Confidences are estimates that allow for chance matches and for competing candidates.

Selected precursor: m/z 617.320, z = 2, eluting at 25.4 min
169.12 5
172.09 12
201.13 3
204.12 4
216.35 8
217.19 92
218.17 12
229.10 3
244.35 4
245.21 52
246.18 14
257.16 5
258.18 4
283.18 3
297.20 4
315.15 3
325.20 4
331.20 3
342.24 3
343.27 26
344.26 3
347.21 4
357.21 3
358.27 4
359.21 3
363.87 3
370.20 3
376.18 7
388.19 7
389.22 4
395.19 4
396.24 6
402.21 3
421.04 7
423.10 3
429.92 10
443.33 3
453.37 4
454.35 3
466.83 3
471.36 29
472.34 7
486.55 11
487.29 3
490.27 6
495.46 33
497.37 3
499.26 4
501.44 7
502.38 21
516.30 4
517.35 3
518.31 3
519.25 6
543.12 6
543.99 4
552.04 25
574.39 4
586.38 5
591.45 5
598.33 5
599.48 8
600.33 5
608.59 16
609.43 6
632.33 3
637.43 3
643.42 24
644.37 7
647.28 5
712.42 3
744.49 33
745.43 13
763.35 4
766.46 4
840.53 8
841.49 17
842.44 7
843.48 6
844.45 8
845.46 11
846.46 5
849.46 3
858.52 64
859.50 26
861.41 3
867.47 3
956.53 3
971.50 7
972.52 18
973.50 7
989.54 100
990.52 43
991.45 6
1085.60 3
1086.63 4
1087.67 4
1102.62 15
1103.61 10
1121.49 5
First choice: MLMNTGDKPVK
Confidence: 0.99
Theoretical neutral mass: 1232.6257 Da | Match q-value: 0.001 | Specificity: one end was not made by the enzyme
Peaks accounted for: {"217.19": "a2", "245.21": "b2", "246.18": "y2", "325.20": "y3-H2O", "343.27": "y3", "358.27": "b3-H2O", "376.18": "b3", "429.92": "y8 2+", "453.37": "y4-H2O", "471.36": "y4", "490.27": "b4", "495.46": "y9 2+", "552.04": "y10 2+", "586.38": "y5", "608.59": "parent-H2O 2+", "643.42": "y6", "644.37": "y6 iso1", "744.49": "y7", "745.43": "y7 iso1", "763.35": "b7", "840.53": "y8-H2O", "841.49": "y8-NH3", "842.44": "y8-NH3 iso1", "858.52": "y8", "859.50": "y8 iso1", "972.52": "y9-NH3", "973.50": "y9-NH3 iso1", "989.54": "y9", "990.52": "y9 iso1", "1085.60": "y10-NH3", "1087.67": "b10", "1102.62": "y10", "1103.61": "y10 iso1"}

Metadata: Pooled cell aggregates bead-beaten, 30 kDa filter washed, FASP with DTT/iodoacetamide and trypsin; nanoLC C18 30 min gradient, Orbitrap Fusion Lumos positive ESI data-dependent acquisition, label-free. Recorded for this sample: organism: enrichment culture (Acetobacterium wieringae and Comamonas sp.); material: cells; medium: H2/bicarbonate minimal medium; treatment: no isoprene; time: 10 days. The protein sample was treated with trypsin for digestion. The fragmentation method was HCD, and the measurements were made on Orbitrap Fusion Lumos. Low-resolution MS/MS; allow 0.5 m/z on fragment masses.